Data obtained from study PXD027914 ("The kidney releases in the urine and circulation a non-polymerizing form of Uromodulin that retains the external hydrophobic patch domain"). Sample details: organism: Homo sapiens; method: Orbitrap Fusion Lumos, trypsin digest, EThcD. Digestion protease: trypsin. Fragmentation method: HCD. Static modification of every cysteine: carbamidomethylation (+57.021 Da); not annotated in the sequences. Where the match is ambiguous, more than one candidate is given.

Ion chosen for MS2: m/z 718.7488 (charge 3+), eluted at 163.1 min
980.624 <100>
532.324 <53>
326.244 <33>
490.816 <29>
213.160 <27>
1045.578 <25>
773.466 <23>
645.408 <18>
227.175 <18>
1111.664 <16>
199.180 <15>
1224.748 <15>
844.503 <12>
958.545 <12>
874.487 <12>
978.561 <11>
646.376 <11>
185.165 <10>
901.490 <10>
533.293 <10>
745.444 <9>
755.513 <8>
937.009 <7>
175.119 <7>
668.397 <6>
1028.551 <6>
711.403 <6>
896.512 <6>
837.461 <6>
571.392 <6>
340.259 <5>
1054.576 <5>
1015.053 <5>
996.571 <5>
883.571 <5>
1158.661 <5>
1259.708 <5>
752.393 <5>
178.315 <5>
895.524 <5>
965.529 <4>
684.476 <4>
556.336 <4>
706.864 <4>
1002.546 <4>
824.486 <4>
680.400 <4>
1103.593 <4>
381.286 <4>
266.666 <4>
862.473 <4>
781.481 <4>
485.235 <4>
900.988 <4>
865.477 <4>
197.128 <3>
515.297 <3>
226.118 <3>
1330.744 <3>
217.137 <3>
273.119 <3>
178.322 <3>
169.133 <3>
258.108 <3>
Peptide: LLLAGQDLATISNAQIPFLR (prob. 0.99)
Mods: none; Formula: C98H164N26O28; Precursor mass error: +1.7 ppm; Cleavages seen: 13 of 19
Annotation: {"175.119": "y1", "199.180": "a2", "227.175": "b2", "266.666": "y4++", "273.119": "internal SNA", "340.259": "b3", "515.297": "y4-NH3", "532.324": "y4", "645.408": "y5", "711.403": "b7", "773.466": "y6", "824.486": "b8", "844.503": "y7", "895.524": "b9", "958.545": "y8", "978.561": "b10-H2O", "996.571": "b10", "1028.551": "y9-NH3", "1045.578": "y9", "1158.661": "y10", "1259.708": "y11", "1330.744": "y12"}
Likely also present: VPVGTTIIDSATQEVIGDLTK [z=3] - b2 197.128, y5 533.293, y6 646.376, b7 668.397, y7 745.444, b8 781.481, y8 874.487, b9 896.512, y9 1002.546, b11 1054.576, y10 1103.593